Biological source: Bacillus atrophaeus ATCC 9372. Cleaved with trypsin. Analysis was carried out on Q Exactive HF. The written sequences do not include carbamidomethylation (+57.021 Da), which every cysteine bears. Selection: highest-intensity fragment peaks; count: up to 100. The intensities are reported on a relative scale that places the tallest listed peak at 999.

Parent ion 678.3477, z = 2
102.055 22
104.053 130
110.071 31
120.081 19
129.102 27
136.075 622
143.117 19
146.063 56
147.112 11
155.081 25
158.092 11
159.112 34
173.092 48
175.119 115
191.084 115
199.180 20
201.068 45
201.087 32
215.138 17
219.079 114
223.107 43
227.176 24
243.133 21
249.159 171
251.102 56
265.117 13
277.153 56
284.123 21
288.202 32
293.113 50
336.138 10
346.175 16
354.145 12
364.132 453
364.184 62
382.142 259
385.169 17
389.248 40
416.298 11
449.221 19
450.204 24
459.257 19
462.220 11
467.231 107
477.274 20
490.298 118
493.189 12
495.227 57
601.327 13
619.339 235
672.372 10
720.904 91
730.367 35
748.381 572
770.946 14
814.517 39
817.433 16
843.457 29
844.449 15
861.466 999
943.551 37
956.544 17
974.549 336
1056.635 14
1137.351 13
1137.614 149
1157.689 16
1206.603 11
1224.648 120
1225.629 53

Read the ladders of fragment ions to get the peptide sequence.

Charge 2+ and m/z 678.3477 put the neutral mass of the precursor at 1354.681 Da.

y series, C-terminal end first, starting from the mass of water plus a proton (19.018):
y1 175.119: +156.101 = R
y2 288.202: +113.083 = L/I
y3 389.248: +101.046 = T
y4 490.298: +101.050 = T
y5 619.339: +129.041 = E
y6 748.381: +129.042 = E
y7 861.466: +113.085 = L/I
y8 974.549: +113.083 = L/I
y9 1137.614: +163.065 = Y
y10 1224.648: +87.034 = S
Whole peptide (MH+) minus the last y ion: 131.04 = M

Here is the b series, read from the N-terminus and starting from a proton (1.007):
b2 219.079: +218.072 = a gap consistent with A + M(+15.99), or M + S
b3 382.142: +163.063 = Y
b4 495.227: +113.085 = L/I

Answer: the peptide is MSYILEETTLR, with calculated mass 1354.680 Da. The masses do not tell L from I, so that choice is not read from the ladders.

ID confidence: firm, 99%
Fragment ions:
  102.055 immonium E
  104.053 immonium M
  136.075 immonium Y
  158.092 y1-NH3+
  175.119 y1+
  191.084 a2+
  199.180 IL-CO internal
  201.068 b2-H2O+
  215.138 TL internal
  219.079 b2+
  223.107 SY-CO internal
  227.176 IL internal
  243.133 LE internal
  249.159 YI-CO internal
  251.102 SY internal
  277.153 YI internal
  288.202 y2+
  346.175 SYI-H2O internal
  354.145 a3+
  364.132 b3-H2O+
  364.184 SYI internal
  382.142 b3+
  389.248 y3+
  467.231 a4+
  490.298 y4+
  495.227 b4+
  601.327 y5-H2O+
  619.339 y5+
  730.367 y6-H2O+
  748.381 y6+
  843.457 y7-H2O+
  861.466 y7+
  956.544 y8-H2O+
  974.549 y8+
  1137.614 y9+
  1224.648 y10+